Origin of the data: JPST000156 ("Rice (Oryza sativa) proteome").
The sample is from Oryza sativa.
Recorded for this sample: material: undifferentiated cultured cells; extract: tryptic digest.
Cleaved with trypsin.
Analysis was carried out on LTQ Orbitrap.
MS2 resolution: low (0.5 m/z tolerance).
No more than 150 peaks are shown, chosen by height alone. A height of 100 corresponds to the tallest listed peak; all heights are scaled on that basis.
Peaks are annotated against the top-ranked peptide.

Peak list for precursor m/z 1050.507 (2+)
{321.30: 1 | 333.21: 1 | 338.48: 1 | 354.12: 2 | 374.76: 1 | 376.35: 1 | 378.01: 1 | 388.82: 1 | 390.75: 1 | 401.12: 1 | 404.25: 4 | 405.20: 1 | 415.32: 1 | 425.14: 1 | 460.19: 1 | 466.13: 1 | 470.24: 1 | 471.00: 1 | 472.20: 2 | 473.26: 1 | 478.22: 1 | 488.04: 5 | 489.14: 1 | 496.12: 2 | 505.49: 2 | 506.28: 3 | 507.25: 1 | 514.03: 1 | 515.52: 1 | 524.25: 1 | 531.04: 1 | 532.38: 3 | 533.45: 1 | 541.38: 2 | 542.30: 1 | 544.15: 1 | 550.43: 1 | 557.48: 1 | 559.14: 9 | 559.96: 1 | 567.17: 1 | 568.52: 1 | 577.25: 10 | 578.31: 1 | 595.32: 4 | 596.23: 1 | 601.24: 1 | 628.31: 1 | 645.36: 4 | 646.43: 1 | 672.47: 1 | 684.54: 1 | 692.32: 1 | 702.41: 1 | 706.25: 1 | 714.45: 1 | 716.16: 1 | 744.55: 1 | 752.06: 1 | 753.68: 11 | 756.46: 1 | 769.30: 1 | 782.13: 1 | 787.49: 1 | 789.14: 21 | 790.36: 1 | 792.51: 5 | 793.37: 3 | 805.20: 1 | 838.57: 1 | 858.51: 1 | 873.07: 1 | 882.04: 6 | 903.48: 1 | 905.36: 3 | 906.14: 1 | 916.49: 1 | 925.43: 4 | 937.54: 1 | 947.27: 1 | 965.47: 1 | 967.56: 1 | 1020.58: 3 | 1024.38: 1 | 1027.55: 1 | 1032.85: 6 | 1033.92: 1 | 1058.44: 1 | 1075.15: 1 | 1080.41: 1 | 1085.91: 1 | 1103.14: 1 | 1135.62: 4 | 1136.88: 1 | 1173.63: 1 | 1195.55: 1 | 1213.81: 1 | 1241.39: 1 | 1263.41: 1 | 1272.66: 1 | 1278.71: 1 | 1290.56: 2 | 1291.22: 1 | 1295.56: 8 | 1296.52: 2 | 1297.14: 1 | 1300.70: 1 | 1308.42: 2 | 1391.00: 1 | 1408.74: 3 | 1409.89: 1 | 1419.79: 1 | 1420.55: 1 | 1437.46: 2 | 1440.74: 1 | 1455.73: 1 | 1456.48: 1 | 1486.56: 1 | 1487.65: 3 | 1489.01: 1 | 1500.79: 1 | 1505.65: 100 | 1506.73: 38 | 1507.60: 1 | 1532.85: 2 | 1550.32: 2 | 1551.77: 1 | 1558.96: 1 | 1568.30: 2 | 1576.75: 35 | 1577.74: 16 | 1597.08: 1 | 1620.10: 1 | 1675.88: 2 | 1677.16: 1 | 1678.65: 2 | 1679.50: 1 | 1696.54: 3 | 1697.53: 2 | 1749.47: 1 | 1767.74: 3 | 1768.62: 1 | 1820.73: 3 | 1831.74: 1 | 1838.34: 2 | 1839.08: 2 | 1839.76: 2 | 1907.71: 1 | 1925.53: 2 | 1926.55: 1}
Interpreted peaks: y(4) = 404.25; y(5) +Q = 532.38; y(6) +L = 645.36; y(7) +F = 792.51; y(9) +DL = 1020.58; y(10) +D = 1135.62; y(11) +C[Carbamidomethyl] = 1295.56; y(12) +L = 1408.74; y(13) +P = 1505.65; y(13)++ = 753.68; y(14) +A = 1576.75; y(14)++ = 789.14; y(16)++ +SV = 882.04; y(17)++ +S = 925.43; b(6) = 595.32; b(16) = 1767.74; b(17) +A = 1839.08; y(10)-H2O++ = 559.14; y(13)-H2O = 1487.65; b(5)-H2O = 506.28; b(6)-H2O = 577.25; b(17)-H2O = 1820.73; y(4) M+1 = 405.20; b(5)-H2O M+1 = 507.25; y(5) M+1 = 533.45; b(6)-H2O M+1 = 578.31; b(6) M+1 = 596.23; y(6) M+1 = 646.43; y(7) M+1 = 793.37; y(11) M+1 = 1296.52; y(12) M+1 = 1409.89; y(13) M+1 = 1506.73; y(14) M+1 = 1577.74; b(16) M+1 = 1768.62
Match: SYSSVAPLC[Carbamidomethyl]DDLFLQAASR [0.99]
Modifications: carbamidomethylation on C9; Chemical formula: C91H142N24O31S; Intensity explained: 72%; Bond coverage: 14 of 18; Neutral mass: 2098.999 Da; Order not fixed by the main ion series: S1-Y2, S4-V5, D11-L12, S18-R19